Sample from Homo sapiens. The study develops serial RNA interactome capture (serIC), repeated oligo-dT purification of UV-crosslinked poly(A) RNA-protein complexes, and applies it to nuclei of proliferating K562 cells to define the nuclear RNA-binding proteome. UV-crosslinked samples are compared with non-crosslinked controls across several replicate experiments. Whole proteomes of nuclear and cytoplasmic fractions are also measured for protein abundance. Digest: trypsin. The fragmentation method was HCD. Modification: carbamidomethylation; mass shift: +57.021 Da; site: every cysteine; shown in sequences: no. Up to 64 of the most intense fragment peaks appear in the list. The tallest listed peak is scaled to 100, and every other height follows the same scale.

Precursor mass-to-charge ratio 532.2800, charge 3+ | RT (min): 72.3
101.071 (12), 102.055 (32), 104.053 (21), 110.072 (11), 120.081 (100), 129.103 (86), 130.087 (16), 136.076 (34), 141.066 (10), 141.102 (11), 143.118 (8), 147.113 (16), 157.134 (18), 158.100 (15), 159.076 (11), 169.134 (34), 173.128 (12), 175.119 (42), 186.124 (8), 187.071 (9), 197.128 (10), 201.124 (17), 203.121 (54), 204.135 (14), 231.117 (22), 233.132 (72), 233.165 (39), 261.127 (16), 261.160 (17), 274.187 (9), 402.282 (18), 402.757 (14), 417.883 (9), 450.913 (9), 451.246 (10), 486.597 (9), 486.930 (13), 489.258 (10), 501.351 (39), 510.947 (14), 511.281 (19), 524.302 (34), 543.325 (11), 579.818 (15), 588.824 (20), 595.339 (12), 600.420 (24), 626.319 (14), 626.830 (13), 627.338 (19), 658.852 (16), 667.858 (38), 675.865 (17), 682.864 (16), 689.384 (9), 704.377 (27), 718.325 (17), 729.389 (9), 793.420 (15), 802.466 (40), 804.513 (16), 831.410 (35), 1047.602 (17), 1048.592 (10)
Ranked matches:
- M[+15.9949]LGTEGGEGFVVKVR (prob. 99%)
Monoisotopic mass: 1593.8185 Da | Error: -0.2 ppm | Bond coverage: 9 of 14 | Taxon: Homo sapiens | Neutral mass: 1593.818 Da | Order not shown by the fragments: M1-L2, G3-T4, G6-E8, G9-F10
What each peak is: 175.119 y1, 274.187 y2, 402.282 y3, 501.351 y4, 600.420 y5, 804.513 y7, 402.757 y7^2+, 1047.602 y10, 524.302 y10^2+, 588.824 y11^2+, 667.858 y13^2+, 261.127 b2, 579.818 y11-H2O^2+, 658.852 y13-H2O^2+, 197.128 b2-CH4SO, 233.132 a2, 510.947 precursor-CH4SO^3+, 102.055 immonium E, 104.053 immonium M, 120.081 immonium F, 511.281 precursor-CH4SO^3+ iso1